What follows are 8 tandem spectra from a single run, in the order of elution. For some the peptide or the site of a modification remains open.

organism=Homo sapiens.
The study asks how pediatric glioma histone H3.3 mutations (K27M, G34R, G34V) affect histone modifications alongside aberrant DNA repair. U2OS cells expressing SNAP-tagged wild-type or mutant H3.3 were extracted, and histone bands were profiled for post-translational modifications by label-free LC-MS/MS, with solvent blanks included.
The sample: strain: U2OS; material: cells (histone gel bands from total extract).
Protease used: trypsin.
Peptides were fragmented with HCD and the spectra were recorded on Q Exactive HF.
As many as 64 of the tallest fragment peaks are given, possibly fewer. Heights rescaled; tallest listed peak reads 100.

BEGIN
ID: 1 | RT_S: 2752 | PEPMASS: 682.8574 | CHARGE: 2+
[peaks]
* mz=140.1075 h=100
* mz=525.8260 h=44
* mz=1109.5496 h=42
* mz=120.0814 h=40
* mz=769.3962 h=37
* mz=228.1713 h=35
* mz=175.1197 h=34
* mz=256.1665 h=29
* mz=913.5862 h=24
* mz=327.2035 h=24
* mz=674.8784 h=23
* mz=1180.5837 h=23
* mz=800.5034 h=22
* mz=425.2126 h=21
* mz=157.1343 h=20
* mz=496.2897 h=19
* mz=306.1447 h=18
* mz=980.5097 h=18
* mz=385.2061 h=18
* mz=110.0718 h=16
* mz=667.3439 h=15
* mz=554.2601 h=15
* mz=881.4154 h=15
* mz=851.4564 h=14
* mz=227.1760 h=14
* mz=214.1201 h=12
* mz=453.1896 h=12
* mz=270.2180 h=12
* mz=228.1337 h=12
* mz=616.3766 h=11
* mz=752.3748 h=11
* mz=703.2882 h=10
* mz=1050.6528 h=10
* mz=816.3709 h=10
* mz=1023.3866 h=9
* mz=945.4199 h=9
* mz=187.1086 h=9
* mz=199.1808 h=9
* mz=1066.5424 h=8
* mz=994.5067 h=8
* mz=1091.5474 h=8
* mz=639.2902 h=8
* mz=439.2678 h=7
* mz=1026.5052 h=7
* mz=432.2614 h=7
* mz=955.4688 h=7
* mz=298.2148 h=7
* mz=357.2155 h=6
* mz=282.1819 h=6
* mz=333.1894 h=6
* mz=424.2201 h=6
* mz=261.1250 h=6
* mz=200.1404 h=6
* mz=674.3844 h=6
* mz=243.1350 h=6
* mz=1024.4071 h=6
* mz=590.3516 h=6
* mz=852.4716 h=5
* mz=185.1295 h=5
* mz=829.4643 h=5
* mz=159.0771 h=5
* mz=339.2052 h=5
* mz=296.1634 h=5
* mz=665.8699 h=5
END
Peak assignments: {"y1": 175.12, "y3": 425.21, "y4": 554.26, "y5": 667.34, "y6": 851.46, "y7": 980.51, "y8": 1109.55, "y9": 1180.58, "b2": 256.17, "b3": 385.21, "y8-H2O": 1091.55, "a1": 157.13, "a2": 228.17, "a3": 357.22}
Possible sequences:
1. K[Propionyl]AEEK[Propionyl]LESYR	85%
Bonds covered: 8 of 9

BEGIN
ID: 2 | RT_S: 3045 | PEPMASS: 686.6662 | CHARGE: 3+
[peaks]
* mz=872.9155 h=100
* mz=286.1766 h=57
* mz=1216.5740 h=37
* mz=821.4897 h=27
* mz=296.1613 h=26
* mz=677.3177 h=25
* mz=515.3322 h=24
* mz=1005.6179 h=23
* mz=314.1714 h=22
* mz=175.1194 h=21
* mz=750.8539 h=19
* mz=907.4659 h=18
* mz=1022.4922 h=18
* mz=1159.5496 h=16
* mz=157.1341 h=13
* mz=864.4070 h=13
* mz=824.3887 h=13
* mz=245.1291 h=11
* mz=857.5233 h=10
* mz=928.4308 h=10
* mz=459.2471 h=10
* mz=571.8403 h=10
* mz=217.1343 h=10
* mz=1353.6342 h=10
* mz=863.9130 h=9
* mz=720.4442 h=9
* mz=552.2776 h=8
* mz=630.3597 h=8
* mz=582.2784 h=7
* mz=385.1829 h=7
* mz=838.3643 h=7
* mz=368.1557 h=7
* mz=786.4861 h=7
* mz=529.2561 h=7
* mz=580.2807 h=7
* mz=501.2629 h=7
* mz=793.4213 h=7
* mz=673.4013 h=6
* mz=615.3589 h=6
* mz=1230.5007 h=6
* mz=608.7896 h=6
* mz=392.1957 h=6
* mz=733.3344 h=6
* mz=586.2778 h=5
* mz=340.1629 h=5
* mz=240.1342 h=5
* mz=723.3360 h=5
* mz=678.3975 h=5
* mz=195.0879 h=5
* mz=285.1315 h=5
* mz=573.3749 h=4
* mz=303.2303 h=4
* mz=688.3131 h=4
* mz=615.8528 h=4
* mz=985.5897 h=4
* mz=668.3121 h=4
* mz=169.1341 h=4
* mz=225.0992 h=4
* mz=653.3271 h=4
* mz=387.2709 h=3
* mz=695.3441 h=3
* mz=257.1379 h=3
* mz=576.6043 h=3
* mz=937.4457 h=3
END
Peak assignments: {"y1": 175.12, "y3": 387.27, "y4": 515.33, "y5": 630.36, "y6": 793.42, "y7": 907.47, "y8": 1022.49, "y9": 1159.55, "y9 2+": 580.28, "y10": 1216.57, "y10 2+": 608.79, "y11": 1353.63, "y11 2+": 677.32, "y12 2+": 750.85, "y13 2+": 824.39, "y14 2+": 872.92, "y14 3+": 582.28, "b2": 314.17, "y11-H2O 2+": 668.31, "y14-H2O 2+": 863.91, "y14-NH3 2+": 864.41, "y15-H2O 2+": 928.43, "b2-H2O": 296.16, "a1": 157.13, "a2": 286.18, "int. HG": 195.09, "int. PF-CO": 217.13, "int. PF": 245.13, "int. PFF": 392.20, "int. PFFH": 529.26, "int. PFFHG": 586.28, "int. PFFHGH": 723.34}
Possible sequences:
1. K[Propionyl]EPFFHGHDNYDQLVR	85%
Bonds covered: 13 of 15

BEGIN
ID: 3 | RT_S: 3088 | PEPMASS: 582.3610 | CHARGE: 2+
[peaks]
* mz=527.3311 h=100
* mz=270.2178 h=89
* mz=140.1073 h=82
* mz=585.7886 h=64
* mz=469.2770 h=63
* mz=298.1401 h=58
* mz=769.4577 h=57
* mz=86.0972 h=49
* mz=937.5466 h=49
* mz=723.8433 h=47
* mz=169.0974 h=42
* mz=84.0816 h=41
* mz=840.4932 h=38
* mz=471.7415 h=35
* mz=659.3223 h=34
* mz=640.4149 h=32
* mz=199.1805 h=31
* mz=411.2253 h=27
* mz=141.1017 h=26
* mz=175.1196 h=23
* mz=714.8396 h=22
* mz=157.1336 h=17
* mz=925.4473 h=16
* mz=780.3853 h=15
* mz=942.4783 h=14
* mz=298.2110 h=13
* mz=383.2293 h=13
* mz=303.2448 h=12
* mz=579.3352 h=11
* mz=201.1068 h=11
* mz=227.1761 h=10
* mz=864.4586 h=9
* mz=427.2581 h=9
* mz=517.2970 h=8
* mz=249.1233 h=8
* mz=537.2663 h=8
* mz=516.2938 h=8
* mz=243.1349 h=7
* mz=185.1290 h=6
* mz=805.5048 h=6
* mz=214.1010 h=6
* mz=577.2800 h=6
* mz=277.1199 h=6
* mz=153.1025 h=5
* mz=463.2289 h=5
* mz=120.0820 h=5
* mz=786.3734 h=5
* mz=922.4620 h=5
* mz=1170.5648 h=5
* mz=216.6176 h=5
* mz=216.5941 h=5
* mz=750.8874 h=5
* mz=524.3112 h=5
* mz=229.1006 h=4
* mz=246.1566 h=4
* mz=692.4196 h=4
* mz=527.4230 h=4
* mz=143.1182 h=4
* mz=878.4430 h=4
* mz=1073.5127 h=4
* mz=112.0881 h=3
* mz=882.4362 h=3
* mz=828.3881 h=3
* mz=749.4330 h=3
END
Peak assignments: {"y1": 175.12, "y4": 527.33, "y5": 640.41, "y6": 769.46, "y7": 840.49, "y8": 937.55, "y8 2+": 469.28, "b2": 227.18, "b5": 524.31, "a2": 199.18, "int. PAE": 298.14, "int. LPAE": 411.23, "imm L/I": 86.10, "imm R-NH3": 112.09}
Possible sequences:
1. LLPAELPAK[Propionyl]R	90%
Bonds covered: 6 of 9

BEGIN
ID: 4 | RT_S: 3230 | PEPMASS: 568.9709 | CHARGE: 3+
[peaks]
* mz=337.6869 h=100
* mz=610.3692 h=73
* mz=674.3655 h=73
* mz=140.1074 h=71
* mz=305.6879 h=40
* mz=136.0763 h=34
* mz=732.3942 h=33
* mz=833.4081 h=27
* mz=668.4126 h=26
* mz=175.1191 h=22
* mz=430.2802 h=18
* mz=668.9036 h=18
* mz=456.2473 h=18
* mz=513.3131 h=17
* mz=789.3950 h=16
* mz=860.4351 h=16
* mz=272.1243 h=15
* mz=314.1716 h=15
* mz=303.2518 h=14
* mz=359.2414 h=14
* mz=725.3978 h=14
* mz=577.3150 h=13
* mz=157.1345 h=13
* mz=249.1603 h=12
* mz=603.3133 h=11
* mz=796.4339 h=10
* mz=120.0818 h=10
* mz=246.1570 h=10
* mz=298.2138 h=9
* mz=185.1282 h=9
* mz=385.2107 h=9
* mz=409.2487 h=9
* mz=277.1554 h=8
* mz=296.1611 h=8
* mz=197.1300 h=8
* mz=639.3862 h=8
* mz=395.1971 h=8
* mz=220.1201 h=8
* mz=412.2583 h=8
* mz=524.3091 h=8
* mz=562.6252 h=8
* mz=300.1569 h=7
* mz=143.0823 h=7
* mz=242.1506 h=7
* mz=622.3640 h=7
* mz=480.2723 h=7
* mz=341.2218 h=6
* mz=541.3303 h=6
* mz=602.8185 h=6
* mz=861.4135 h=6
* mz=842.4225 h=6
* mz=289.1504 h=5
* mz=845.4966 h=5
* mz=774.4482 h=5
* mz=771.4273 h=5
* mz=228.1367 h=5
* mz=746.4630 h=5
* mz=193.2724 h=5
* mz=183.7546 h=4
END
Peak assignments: {"y1": 175.12, "y2": 246.16, "y3": 430.28, "y4": 577.32, "y5": 674.37, "y5 2+": 337.69, "y6": 789.40, "y6 2+": 395.20, "y7": 860.44, "b2": 143.08, "b3": 272.12, "b4": 456.25, "b6": 732.39, "y4-CH4SO": 513.31, "y5-CH4SO": 610.37, "y5-CH4SO 2+": 305.69, "y6-CH4SO": 725.40, "y7-CH4SO": 796.43, "y7-H2O": 842.42, "int. LA-CO": 157.13, "int. LA": 185.13, "int. LY-CO": 249.16, "int. LY": 277.16, "int. EK[Propionyl]-H2O": 296.16, "int. K[Propionyl]L": 298.21, "int. LAD": 300.16, "int. EK[Propionyl]": 314.17, "int. AEK[Propionyl]": 385.21, "imm Y": 136.08}
Possible sequences:
1. AAEK[Propionyl]LYLADPM[Oxidation]K[Propionyl]AR	90%
Bonds covered: 11 of 13

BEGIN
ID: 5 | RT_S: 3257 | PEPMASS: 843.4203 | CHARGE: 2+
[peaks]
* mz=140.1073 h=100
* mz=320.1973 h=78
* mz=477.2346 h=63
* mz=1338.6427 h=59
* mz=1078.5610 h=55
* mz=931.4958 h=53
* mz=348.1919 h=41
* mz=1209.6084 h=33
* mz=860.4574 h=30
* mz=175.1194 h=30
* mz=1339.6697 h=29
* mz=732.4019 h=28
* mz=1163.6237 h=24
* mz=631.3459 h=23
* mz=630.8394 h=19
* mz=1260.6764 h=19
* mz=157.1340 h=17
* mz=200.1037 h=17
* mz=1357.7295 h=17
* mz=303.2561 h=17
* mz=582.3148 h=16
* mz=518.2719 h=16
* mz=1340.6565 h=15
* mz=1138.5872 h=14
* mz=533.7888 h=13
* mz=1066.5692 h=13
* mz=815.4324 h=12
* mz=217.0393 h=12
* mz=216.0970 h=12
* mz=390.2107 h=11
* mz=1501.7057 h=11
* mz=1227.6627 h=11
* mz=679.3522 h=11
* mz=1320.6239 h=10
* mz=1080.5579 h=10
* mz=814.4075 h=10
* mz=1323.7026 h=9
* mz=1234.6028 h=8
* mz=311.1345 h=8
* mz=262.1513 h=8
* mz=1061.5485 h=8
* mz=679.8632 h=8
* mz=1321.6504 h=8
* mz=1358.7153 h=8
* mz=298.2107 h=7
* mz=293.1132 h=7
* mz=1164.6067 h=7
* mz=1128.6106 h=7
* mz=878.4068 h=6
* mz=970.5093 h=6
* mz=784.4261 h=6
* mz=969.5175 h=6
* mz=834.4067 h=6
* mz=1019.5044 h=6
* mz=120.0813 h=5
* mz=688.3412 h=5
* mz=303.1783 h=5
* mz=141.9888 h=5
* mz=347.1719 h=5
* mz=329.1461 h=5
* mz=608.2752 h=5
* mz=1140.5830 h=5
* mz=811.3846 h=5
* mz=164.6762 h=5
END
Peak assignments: {"y1": 175.12, "y2": 262.15, "y3": 390.21, "y4": 518.27, "y5": 631.35, "y6": 732.40, "y7": 860.46, "y8": 931.50, "y9": 1078.56, "y10": 1209.61, "y11": 1338.64, "y12": 1501.71, "b2": 348.19, "b3": 477.23, "b4": 608.28, "y9-NH3": 1061.55, "y11-H2O": 1320.62, "a1": 157.13, "a2": 320.20, "p-H2O 2+": 834.41, "int. AQ": 200.10, "int. QS": 216.10, "int. YE": 293.11, "int. FAQ": 347.17, "imm F": 120.08}
Possible sequences:
1. K[Propionyl]YEMFAQTLQQSR	90%
Bonds covered: 12 of 12

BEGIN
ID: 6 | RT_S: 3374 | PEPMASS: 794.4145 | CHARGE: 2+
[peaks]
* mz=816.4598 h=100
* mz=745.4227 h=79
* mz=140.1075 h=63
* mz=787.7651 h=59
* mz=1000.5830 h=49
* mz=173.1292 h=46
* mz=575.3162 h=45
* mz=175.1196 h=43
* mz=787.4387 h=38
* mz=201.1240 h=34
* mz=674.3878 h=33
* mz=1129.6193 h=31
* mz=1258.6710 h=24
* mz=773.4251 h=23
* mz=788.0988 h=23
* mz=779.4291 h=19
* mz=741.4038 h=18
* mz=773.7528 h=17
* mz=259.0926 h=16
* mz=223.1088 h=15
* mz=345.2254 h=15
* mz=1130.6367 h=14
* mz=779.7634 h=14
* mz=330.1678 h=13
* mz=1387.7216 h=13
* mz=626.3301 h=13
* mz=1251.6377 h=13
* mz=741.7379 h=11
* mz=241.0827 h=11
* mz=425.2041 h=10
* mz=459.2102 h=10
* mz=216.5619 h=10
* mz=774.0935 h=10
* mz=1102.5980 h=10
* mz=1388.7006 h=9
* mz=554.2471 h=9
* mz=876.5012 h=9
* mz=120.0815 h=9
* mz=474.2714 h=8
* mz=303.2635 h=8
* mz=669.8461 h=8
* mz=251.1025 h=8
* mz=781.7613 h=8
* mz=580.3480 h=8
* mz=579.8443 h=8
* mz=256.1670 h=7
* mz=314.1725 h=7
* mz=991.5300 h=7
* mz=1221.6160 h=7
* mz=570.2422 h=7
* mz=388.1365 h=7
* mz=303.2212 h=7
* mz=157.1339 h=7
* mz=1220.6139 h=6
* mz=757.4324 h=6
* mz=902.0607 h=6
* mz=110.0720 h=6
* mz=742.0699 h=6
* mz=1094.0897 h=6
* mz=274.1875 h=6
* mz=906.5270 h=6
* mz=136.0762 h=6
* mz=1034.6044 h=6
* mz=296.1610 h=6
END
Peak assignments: {"y1": 175.12, "y2": 274.19, "y3": 345.23, "y4": 474.27, "y5": 575.32, "y6": 674.39, "y7": 745.42, "y8": 816.46, "y9": 1000.58, "y10": 1129.62, "y11": 1258.67, "y12": 1387.72, "b2": 201.12, "b3": 330.17, "b4": 459.21, "b5-H2O": 570.24, "a2": 173.13, "int. EE-H2O": 241.08, "int. K[Propionyl]A": 256.17, "int. EE": 259.09, "int. EK[Propionyl]-H2O": 296.16, "int. EK[Propionyl]": 314.17, "int. EEE": 388.14}
Possible sequences:
1. SLEEEK[Propionyl]AAVTEAVR	90%
Bonds covered: 12 of 13

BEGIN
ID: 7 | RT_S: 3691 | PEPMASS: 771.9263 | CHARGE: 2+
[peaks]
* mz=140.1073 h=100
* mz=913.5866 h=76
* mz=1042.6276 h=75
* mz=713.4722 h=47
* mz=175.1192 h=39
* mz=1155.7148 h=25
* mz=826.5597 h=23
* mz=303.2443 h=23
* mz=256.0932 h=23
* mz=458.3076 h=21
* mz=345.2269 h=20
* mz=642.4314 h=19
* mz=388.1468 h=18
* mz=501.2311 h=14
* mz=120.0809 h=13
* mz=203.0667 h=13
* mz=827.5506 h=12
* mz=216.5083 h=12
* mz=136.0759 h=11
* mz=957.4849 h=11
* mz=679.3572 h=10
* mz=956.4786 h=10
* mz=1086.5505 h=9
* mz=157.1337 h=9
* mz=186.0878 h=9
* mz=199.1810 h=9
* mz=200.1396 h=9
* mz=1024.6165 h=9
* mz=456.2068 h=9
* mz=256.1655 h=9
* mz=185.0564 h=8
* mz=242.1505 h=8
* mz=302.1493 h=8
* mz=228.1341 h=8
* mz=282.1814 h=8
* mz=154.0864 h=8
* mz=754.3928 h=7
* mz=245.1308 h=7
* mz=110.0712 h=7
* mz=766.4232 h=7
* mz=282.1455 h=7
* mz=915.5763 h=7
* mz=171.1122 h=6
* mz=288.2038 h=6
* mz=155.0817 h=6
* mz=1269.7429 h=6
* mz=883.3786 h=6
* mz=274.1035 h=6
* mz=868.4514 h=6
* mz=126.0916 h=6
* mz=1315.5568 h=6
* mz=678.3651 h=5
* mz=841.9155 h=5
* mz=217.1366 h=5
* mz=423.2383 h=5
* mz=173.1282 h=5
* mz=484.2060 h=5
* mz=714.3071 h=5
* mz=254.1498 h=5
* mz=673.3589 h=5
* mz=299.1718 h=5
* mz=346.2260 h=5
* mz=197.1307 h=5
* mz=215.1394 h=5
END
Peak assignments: {"y1": 175.12, "y2": 288.20, "y3": 345.23, "y4": 458.31, "y5": 642.43, "y6": 713.47, "y7": 826.56, "y8": 913.59, "y9": 1042.63, "y10": 1155.71, "y11": 1269.74, "b2": 203.07, "b3": 274.10, "b4": 388.15, "b5": 501.23, "y9-H2O": 1024.62, "b2-H2O": 185.06, "b3-H2O": 256.09, "b5-NH3": 484.21, "int. LG": 171.11, "int. AN": 186.09, "int. NL-CO": 200.14, "int. NL": 228.13, "int. AK[Propionyl]": 256.17, "int. ANL": 299.17}
Possible sequences:
1. DSANLESLAK[Propionyl]LGIR	90%
Bonds covered: 12 of 13

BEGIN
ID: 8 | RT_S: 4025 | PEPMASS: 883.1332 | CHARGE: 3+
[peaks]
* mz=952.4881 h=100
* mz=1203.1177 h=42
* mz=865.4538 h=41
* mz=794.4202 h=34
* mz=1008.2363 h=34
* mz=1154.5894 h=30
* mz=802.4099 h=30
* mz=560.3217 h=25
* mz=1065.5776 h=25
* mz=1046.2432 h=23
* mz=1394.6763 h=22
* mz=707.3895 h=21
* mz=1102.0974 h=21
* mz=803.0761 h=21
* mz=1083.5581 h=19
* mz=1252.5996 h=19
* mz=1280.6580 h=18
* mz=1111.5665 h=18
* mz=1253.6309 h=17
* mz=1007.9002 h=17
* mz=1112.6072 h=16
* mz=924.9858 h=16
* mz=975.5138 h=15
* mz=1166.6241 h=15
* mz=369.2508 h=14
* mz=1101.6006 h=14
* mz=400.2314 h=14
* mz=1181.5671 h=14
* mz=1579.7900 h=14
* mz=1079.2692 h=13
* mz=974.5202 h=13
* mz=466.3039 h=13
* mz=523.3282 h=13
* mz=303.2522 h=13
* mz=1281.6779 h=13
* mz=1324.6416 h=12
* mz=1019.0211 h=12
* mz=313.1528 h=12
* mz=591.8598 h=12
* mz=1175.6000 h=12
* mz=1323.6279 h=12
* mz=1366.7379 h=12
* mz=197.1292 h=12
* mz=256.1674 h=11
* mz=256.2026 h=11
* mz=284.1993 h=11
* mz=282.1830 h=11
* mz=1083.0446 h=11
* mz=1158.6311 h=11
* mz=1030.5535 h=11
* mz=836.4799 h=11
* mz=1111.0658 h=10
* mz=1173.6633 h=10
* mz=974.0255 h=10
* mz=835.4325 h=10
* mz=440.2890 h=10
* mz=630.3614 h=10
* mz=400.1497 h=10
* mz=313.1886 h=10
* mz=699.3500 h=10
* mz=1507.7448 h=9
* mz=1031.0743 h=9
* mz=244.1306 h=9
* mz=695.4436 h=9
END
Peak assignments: {"y6": 560.32, "y7": 707.39, "y8": 794.42, "y9": 865.45, "y10": 952.49, "y11": 1065.58, "y12": 1166.62, "y13": 1280.66, "y18 2+": 974.52, "y19 2+": 1031.07, "y22 2+": 1158.63, "b12": 1253.63, "b13": 1366.74, "b5-H2O": 400.15, "int. PAL": 282.18, "int. GSPA": 313.15, "int. ALK[Propionyl]": 369.25, "int. PALK[Propionyl]": 466.30}
Possible sequences:
1. SADGSPALK[Propionyl]QIEINTISASFGGLASR as its M+1 isotope	40%